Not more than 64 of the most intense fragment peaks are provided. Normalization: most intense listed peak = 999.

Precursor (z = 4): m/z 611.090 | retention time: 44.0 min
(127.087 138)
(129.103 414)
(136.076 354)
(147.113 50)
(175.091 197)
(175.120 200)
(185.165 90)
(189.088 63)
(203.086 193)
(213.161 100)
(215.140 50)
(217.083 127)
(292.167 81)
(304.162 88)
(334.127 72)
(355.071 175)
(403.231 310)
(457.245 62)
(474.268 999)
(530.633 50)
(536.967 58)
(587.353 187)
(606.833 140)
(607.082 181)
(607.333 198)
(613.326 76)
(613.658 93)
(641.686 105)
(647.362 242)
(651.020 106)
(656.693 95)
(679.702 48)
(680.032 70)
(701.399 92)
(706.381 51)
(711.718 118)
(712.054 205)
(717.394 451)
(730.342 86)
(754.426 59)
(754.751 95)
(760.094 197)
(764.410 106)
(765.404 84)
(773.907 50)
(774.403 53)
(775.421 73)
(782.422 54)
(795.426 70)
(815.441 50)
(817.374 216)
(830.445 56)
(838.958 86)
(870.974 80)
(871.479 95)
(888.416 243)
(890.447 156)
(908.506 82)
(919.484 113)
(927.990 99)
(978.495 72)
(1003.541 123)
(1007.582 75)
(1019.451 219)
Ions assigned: 175.120: y1 +R, 304.162: y2 +E, 403.231: y3 +V, 474.268: y4 +A, 587.353: y5 +L, 701.399: y6 +N, 815.441: y7 +N, 679.702: y16+++, 717.394: y17+++ +I, 760.094: y18+++ +K, 292.167: b2 +YK, 607.333: b9++, 764.410: b11++ +WK, 870.974: b13++ +VN, 927.990: b14++ +N, 656.693: b15+++ +L, 457.245: y4-NH3, 919.484: b14-NH3++, 606.833: p-NH3++++, 136.076: immonium Y, 607.082: p-NH3++++ isotope, 680.032: y16+++ isotope, 871.479: b13++ isotope
Candidate: YKIYREFGRWKVNNLAVER
Probability: 0.99
Modified residues: none | Molecular formula: C113H173N33O28 | Calculated monoisotopic mass: 2440.3128 Da | Explained intensity: 48% | Bonds covered: 12 of 18 | Organism: Homo sapiens | Measured neutral mass: 2440.331 Da | Residues whose order the peaks leave open: Y4-R9, W10-K11

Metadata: Species of origin: Homo sapiens. For digestion, trypsin was used. The data were collected using HCD fragmentation.